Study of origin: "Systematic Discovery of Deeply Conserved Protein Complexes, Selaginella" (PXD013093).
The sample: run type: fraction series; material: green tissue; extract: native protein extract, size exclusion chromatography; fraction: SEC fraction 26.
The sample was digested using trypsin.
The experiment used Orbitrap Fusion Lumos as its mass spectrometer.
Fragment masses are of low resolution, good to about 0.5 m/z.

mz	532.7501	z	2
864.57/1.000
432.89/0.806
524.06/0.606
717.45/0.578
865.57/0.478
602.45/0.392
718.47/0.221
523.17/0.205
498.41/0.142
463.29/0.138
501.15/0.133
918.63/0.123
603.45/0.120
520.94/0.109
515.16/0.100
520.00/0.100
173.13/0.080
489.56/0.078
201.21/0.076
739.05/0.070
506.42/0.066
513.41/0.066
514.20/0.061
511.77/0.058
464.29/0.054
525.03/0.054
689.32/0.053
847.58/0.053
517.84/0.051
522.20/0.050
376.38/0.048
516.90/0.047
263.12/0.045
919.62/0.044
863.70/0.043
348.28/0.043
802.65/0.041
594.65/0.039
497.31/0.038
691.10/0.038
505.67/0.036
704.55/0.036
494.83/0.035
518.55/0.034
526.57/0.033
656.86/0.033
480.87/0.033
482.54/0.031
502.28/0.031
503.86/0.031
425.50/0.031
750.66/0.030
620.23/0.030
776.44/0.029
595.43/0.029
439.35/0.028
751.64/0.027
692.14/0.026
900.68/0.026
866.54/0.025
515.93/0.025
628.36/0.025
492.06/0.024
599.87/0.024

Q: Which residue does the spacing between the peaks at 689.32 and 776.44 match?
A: The gap equals 87.12 and corresponds to serine (S), which has a residue mass of 87.03.

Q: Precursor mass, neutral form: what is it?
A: 1063.486 Da; that is (m/z − 1.00728) times 2.

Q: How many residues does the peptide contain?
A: It has 10 residues.

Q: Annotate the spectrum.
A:
ion	m/z
y8	864.57
y8++	432.89
prec-H2O++	524.06
y7	717.45
y8 isotope	865.57
y6	602.45
y7 isotope	718.47
b4	463.29
b9	918.63
y6 isotope	603.45
a2	173.13
b4 isotope	464.29
b6	689.32
y4	376.38
b9 isotope	919.62
b3	348.28
b7	776.44

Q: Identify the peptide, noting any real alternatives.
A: SLM(ox)DPESAAK
Confidence: almost certain